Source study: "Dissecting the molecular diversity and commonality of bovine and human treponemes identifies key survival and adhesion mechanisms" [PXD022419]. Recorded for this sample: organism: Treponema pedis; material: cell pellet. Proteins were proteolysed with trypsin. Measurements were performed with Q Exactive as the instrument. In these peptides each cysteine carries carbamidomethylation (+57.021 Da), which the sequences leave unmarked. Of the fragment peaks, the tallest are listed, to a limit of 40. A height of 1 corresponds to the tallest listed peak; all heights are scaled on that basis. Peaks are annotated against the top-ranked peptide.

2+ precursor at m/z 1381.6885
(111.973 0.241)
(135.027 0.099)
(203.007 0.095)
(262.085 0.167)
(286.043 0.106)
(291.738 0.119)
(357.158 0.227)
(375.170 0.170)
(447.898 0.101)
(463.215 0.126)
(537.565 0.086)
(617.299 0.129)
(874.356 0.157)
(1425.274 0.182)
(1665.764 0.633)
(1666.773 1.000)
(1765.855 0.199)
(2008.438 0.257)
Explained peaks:
- y4+, 463.22
- b2+, 262.09
- b3+, 375.17
- b5+, 617.30
- b3-H2O+, 357.16
Candidates, best first:
1. CTLLENPVAVPETGTGDYAVVINSDK: 60%